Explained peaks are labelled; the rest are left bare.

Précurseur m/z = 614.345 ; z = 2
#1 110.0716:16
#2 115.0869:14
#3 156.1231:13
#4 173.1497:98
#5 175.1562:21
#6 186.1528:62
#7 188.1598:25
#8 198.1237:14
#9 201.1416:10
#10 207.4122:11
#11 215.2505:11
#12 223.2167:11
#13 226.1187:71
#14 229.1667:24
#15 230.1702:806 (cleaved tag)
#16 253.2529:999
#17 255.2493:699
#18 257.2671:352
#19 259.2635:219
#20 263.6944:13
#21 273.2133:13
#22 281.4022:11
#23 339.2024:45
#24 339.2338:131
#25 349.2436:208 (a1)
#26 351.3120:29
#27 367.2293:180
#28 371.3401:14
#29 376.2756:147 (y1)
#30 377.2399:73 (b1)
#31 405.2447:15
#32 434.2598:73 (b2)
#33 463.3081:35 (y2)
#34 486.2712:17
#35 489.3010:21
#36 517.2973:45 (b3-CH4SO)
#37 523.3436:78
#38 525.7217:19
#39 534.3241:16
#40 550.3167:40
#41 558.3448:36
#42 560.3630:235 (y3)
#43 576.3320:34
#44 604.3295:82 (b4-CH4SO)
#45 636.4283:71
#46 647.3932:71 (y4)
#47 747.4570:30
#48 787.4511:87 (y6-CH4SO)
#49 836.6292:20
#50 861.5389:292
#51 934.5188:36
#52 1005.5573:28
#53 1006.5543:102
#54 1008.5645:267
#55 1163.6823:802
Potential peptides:
- [TMT6plex]-FGM[Oxidation]SPSK[TMT6plex], highly likely, 90%
Modified residues: a TMT 6/10/11-plex tag on the N-terminus, oxidation on M3 and a TMT 6/10/11-plex tag on K7
Calculated monoisotopic mass: 1226.6735 Da
Backbone bonds with an ion: 6 of 6
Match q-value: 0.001
Measured neutral mass: 1226.675 Da

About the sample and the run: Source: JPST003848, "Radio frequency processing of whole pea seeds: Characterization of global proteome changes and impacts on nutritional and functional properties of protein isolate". The sample derives from Lathyrus oleraceus subsp. oleraceus. Yellow pea seeds were treated with radio frequency processing and the protein isolate was analysed by TMT-labelled global proteomics. Runs are fractions of two TMT plexes; the mixed conditions are labelled within each run. The sample: material: seed protein isolate. The protease here was trypsin. MS instrument: Q Exactive.